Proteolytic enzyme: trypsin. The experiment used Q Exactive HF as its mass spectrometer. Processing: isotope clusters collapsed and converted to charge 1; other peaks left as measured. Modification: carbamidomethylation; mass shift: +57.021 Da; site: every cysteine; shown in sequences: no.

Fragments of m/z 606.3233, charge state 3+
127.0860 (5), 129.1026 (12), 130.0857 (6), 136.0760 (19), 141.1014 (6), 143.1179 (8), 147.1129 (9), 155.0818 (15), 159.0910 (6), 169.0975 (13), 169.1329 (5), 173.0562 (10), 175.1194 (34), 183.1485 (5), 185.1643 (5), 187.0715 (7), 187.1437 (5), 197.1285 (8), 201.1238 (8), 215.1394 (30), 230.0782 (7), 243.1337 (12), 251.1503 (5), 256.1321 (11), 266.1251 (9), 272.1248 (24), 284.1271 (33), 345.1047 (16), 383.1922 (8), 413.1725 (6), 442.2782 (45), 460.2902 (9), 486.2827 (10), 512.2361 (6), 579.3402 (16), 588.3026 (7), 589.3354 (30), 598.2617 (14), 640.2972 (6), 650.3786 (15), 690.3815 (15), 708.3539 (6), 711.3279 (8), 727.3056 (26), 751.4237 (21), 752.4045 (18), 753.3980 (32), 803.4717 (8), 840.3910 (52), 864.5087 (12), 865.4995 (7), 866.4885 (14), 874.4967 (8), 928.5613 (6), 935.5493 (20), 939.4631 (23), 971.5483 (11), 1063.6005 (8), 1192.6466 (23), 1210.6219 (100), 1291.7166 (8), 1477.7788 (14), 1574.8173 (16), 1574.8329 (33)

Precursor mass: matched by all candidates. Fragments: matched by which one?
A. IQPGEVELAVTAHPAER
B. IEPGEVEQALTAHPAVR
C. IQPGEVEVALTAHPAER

The answer is B, IEPGEVEQALTAHPAVR.

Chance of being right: 0.99
Interpreted peaks: 175.1194 y1 | 215.1394 a2 | 243.1337 b2 | 284.1271 int. EPG | 383.1922 int. PGEV | 442.2782 y4 | 512.2361 int. PGEVE | 579.3402 y5 | 640.2972 int. PGEVEQ | 650.3786 y6 | 751.4237 y7 | 864.5087 y8 | 935.5493 y9 | 1063.6005 y10 | 1192.6466 y11 | 1291.7166 y12 | 1477.7788 y14 | 1574.8329 y15